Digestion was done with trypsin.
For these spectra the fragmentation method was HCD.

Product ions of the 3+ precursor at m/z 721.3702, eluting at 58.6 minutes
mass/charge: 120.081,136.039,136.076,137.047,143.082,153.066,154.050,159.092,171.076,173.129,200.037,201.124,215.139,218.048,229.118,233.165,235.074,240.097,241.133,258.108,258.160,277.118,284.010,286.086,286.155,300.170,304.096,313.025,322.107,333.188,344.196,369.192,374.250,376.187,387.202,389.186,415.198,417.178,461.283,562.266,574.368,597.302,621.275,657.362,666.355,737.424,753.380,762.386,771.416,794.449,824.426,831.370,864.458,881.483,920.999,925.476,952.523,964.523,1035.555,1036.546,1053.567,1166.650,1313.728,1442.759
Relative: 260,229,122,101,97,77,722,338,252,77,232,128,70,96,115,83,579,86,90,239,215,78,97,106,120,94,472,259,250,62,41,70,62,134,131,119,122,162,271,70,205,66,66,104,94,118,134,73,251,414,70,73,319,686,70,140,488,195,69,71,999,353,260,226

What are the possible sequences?
1) SM[+15.9949]SLWVEFITASGYLSARK (99%)

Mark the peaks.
[(374.250, "y3 +ARK"), (461.283, "y4 +S"), (574.368, "y5 +L"), (737.424, "y6 +Y"), (794.449, "y7 +G"), (881.483, "y8 +S"), (952.523, "y9 +A"), (1053.567, "y10 +T"), (1166.650, "y11 +I"), (1313.728, "y12 +F"), (657.362, "y12^2"), (1442.759, "y13 +E"), (771.416, "y14^2 +V"), (864.458, "y15^2 +W"), (920.999, "y16^2 +L"), (964.523, "y17^2 +S"), (235.074, "b2 +SM[+15.9949]"), (322.107, "b3 +S"), (621.275, "b5 +LW"), (1035.555, "y10-H2O"), (1036.546, "y10-NH3"), (171.076, "b2-CH4SO"), (258.108, "b3-CH4SO"), (304.096, "b3-H2O"), (417.178, "b4-H2O"), (831.370, "b7-H2O"), (173.129, "internal-SL-CO"), (201.124, "internal-SL"), (215.139, "internal-IT"), (229.118, "internal-VE"), (258.160, "internal-WV-CO"), (277.118, "internal-EF"), (286.155, "internal-WV"), (300.170, "internal-LW"), (369.192, "internal-SLW-H2O"), (376.187, "internal-VEF"), (387.202, "internal-SLW"), (415.198, "internal-WVE"), (562.266, "internal-WVEF"), (120.081, "F immonium"), (136.076, "Y immonium"), (159.092, "W immonium")]

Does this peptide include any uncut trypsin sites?
The sequence shows 1: after R18.

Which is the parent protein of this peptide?
Putative nucleotidyltransferase MAB21L1 (MAB21L1, Q13394), residues 109 to 127 (not unique: other genes encoding it, 1).

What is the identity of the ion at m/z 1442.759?
You are looking at y13 at m/z 1442.759, which corresponds to the last 13 residues (EFITASGYLSARK), charge 1+.